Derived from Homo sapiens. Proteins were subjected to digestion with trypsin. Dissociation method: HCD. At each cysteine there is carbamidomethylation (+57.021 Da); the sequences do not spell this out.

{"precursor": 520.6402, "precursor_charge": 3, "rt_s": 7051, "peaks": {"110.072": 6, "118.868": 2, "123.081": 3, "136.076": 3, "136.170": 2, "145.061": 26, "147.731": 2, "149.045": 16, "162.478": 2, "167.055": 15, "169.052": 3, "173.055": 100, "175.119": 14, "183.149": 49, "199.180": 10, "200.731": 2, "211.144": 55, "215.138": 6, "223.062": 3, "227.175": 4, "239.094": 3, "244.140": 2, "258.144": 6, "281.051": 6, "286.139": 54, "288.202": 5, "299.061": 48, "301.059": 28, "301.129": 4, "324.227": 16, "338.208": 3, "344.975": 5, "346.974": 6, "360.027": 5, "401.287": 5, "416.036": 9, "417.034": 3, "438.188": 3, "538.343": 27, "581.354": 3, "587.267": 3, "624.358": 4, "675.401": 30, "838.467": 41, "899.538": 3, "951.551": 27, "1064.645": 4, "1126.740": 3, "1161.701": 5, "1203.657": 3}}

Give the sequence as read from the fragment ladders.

Precursor: m/z 520.6402; charge: 3+; neutral mass: 1558.899 Da.

From a start of water plus a proton (19.018), the y ions read from the C-terminal end:
y1 175.119: +156.101 = R
y2 288.202: +113.083 = L/I
y3 401.287: +113.085 = L/I
y4 538.343: +137.056 = H
y5 675.401: +137.058 = H
y6 838.467: +163.066 = Y
y7 951.551: +113.084 = L/I
y8 1064.645: +113.094 = L/I
What remains between the final y ion and the whole peptide (MH+)? 495.26 = a stretch of undetermined residues

The b ladder begins at 1.007 (a proton) and is read from the N-terminus:
b? 173.055: +172.048 = possibly D + G
b? 286.139: +113.084 = L/I

b 286.139 plus y 1064.645 differs from the neutral mass plus two protons by 210.13 = possibly L/I + P

Combined: <172.048>L<210.13>LLYHHLLR. These steps give only the mass of each gap. Read L as L or I.

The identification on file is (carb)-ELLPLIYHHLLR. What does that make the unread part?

- (carb)-E: calculated 172.048, observed 172.048
- LP: calculated 210.137, observed 210.13
The peptide's calculated mass is 1558.898 Da.

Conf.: high
Peak annotations: immonium H 110.07; immonium Y 136.08; a1 145.06; b1 173.06; y1 175.12; internal LP-CO 183.15; internal LL-CO 199.18; internal LP 211.14; internal LL 227.18; a2 258.14; b2 286.14; y2 288.20; internal YH 301.13; internal LLP 324.23; y5^2 338.21; y3 401.29; internal YHH 438.19; y4 538.34; y5 675.40; y6 838.47; y7 951.55; y8 1064.65